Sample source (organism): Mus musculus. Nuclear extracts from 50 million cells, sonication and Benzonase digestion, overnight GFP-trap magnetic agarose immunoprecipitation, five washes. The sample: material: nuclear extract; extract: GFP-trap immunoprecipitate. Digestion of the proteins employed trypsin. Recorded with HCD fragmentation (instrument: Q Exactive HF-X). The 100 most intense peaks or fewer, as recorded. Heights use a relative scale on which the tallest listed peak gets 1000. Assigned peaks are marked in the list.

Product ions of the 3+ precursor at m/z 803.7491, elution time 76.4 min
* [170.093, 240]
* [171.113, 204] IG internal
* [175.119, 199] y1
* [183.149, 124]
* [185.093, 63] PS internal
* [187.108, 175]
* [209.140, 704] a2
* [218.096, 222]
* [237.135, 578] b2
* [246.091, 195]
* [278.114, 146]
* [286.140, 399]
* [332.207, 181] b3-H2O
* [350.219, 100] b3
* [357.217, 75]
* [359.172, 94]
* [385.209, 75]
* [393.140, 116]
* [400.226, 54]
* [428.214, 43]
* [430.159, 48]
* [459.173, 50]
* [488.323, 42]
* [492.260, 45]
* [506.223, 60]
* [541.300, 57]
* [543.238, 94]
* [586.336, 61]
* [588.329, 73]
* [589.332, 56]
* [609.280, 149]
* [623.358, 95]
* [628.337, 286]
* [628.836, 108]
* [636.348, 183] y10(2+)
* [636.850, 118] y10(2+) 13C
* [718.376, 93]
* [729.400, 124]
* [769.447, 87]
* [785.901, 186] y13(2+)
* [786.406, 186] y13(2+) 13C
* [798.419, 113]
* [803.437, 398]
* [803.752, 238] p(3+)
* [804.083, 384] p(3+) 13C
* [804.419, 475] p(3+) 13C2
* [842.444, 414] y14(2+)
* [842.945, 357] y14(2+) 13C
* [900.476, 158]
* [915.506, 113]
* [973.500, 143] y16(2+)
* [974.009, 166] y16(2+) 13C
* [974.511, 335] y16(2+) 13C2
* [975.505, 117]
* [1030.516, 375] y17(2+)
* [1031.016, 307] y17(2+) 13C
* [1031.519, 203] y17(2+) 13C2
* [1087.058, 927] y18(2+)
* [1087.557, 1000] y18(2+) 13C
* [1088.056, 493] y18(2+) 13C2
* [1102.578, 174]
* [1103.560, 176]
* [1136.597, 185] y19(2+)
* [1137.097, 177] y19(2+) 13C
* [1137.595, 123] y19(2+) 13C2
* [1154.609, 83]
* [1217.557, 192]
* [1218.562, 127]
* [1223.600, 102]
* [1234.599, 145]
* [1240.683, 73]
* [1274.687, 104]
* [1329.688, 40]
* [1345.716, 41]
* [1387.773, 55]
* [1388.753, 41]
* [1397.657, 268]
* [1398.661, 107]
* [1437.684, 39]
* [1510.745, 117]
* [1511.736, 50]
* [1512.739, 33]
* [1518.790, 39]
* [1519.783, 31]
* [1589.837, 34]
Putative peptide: HVINFDLPSDIEEYVHRIGR
Match confidence: probable, 90%
Mods: none
Molecular formula: C108H165N31O32
Calculated monoisotopic mass: 2408.2237 Da
Precursor mass error: +0.7 ppm
Share of listed intensity explained: 58%
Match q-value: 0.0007
Neutral mass: 2408.225 Da
Residues the ladder does not order: F5-D6, P8-D10, I11-G19